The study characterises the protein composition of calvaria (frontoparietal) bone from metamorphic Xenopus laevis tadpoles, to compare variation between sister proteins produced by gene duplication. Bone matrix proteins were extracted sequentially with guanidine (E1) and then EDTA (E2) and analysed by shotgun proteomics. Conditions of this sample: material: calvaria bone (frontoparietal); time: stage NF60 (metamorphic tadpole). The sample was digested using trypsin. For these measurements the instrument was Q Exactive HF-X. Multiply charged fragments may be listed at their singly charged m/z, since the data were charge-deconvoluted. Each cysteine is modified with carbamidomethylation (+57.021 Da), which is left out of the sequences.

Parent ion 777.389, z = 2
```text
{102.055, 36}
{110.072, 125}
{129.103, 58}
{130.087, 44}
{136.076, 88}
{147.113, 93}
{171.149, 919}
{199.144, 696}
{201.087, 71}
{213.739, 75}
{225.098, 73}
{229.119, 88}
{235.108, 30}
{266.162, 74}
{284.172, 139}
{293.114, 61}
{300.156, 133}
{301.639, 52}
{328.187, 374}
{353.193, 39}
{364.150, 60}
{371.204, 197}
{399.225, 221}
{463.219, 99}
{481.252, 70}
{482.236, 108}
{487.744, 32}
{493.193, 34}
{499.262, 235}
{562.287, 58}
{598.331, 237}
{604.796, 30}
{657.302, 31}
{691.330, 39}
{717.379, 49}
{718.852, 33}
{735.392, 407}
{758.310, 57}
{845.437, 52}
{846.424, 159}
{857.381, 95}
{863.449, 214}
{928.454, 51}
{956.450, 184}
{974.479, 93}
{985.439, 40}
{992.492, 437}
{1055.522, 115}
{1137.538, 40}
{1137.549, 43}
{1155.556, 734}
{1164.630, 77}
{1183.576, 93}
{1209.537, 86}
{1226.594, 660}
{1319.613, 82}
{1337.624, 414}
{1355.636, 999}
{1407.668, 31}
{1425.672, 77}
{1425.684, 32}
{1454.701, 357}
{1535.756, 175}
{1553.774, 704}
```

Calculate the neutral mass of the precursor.
M = (m/z − 1.00728) × 2 = 1552.763 Da.

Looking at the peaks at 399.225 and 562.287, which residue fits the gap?
They sit 163.062 apart, and that matches tyrosine (Y) (residue mass 163.063).

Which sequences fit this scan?
- VVEAYEQHVQSHK (prob. 0.99)

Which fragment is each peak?
y11 1355.636
a2 171.149
y9 1155.556
precursor 1553.774
b2 199.144
y10 1226.594
y8 992.492
y11-H2O 1337.624
y6 735.392
b3 328.187
y12 1454.701
y5 598.331
y4 499.262
b4 399.225
y7 863.449
y3 371.204
b8 956.450
y7-NH3 846.424
y2 284.172
internal-VEA 300.156
imm. H 110.072
b9 1055.522
y4-NH3 482.236
internal-VEAY 463.219
y8-H2O 974.479
b10 1183.576
y1 147.113
imm. Y 136.076
internal-VE 229.119
y2-H2O 266.162
internal-SH 225.098
internal-EA 201.087
y4-H2O 481.252
internal-YE 293.114
internal-EAY 364.150
b5 562.287
y1-H2O 129.103
y7-H2O 845.437
a8 928.454
y6-H2O 717.379
y1-NH3 130.087
y9-H2O 1137.549
b6 691.330
y3-H2O 353.193
imm. E 102.055
internal-EAYE 493.193
y12-H2O 2+ 718.852
y8-H2O 2+ 487.744
b12 1407.668
internal-AY 235.108
y10-H2O 2+ 604.796

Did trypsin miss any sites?
No site was missed.

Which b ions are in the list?
b2, b3, b4, b5, b6, b8, b9, b10 and b12.

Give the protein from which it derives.
Fetuin-B (hrg.L, A0A1L8G9Z5), residues 60 to 72; the same sequence is also encoded elsewhere (other genes: 1).

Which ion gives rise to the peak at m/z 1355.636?
mz=1355.636; ion=y11; description=the last 11 residues (EAYEQHVQSHK), charge 1+